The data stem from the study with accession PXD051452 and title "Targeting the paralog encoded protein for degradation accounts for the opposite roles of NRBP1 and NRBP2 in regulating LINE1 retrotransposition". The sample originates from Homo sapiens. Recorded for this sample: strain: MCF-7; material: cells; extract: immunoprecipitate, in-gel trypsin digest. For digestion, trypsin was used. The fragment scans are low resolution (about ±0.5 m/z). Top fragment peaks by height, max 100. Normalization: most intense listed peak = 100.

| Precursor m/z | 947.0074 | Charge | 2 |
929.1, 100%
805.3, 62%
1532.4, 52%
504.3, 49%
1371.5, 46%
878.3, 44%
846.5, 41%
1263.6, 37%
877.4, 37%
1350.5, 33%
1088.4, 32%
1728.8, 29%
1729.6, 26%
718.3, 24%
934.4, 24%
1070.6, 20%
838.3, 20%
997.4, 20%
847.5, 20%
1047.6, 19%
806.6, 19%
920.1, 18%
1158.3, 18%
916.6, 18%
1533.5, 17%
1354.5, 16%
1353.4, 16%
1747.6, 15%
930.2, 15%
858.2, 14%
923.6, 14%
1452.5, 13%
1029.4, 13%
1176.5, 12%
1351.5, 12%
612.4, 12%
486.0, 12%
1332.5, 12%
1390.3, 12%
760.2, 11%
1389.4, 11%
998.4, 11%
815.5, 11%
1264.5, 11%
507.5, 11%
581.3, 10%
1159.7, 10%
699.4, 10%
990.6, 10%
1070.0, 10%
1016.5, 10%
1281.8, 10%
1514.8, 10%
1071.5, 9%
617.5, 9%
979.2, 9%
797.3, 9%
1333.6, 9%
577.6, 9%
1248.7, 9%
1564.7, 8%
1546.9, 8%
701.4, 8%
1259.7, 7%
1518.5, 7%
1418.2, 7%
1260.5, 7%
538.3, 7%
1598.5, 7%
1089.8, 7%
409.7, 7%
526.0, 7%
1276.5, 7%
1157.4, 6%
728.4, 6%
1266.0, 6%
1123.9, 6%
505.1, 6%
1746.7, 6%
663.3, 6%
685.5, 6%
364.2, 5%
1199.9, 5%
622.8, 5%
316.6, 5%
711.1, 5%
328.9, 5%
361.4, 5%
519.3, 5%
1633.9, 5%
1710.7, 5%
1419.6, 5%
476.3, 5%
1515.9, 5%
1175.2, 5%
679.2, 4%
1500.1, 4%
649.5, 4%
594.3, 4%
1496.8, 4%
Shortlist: {"TVQLTSSELESTLE[Methyl]TLK": "90%"}
Modifications: methylation on E14 | Elemental formula: C81H141N19O32 | Calculated mass: 1891.9990 Da | Error: +0.7 ppm | Share of listed intensity explained: 43% | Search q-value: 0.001 | Protein match: Leucine-rich PPR motif-containing protein, mitochondrial (LRPPRC, P42704) | Location: 656-672 | Protein's organism: Homo sapiens
Annotation:
b3 328.9
y4 504.3
b5-17 526.0
b6-18 612.4
y5 617.5
b7-18 699.4
y6-17 701.4
y6 718.3
y7 805.3
b8 or y15^2+ 846.5
y8 934.4
y9-18 1029.4
y9 1047.6
b10 1088.4
b11-18 1157.4
y10 1176.5
y11 1263.6
y11 13C 1264.5
b12 1276.5
y12 1350.5
y12 13C 1351.5
b13-18 1371.5
b13 1389.4
b13 13C 1390.3
b14 1532.4
b14 13C 1533.5
y14-18 1546.9
y14 1564.7
b15 1633.9
b16-18 1728.8
b16 1746.7